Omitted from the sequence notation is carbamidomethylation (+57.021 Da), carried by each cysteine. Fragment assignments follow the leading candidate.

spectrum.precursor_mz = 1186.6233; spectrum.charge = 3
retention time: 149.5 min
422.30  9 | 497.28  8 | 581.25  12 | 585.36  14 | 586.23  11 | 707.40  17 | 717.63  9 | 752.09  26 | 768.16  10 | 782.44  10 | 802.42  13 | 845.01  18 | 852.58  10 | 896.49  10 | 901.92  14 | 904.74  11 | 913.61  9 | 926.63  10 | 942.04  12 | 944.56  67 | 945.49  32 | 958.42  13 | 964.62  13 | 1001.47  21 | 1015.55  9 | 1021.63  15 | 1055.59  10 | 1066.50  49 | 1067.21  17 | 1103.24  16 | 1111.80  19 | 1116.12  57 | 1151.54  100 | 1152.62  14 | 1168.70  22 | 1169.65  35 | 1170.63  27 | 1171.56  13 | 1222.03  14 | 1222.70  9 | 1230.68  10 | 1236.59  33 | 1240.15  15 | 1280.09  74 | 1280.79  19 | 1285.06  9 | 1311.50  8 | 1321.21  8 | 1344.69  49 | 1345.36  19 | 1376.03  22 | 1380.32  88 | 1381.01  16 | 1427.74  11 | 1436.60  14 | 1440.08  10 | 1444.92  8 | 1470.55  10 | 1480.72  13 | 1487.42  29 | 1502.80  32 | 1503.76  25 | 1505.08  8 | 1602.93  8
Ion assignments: y5 = 581.25, y8 +ASI = 852.58, y14 = 1502.80, y14 2+ = 752.09, y16 2+ +SV = 845.01, y17 2+ +I = 901.92, y19 2+ +SL = 1001.47, y20 2+ +E = 1066.50, y22 2+ +AV = 1151.54, y24 2+ +LG = 1236.59, y25 2+ +S = 1280.09, y28 2+ +LAE = 1436.60, b14 = 1427.74, b25 2+ = 1285.06, b7-H2O = 782.44, b18-H2O 2+ = 926.63, y26 2+ or b26-H2O 2+ = 1344.69, y14 M+1 = 1503.76
Sequences that fit:
1. ATSYYTLAESLGAVESLISVPALMTHASIPADIR[+10.0083], probability 90%
Molecular formula: C152[13C]6H255N35[15N]4O51S
Monoisotopic mass: 3556.8363 Da
Precursor error: +3.3 ppm
Bond coverage: 12 of 33
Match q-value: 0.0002
Source protein: Cystathionine gamma-synthase (metB, A0A0H3K724)
Protein positions: 314-347
Organism: Staphylococcus aureus
Order not fixed by the main ion series: A1-T6, L7-E9, L11-G12, A13-V14, S16-L17, S19-V20, P21-T25, A27-I29, P30-R34

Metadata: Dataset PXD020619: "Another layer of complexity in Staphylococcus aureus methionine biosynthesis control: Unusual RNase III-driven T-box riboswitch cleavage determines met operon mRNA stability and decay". Sample origin: Staphylococcus aureus subsp. aureus str. Newman. The proteins had been digested by trypsin. Which fragmentation method? CID. The fragment scans are low resolution (about ±0.5 m/z).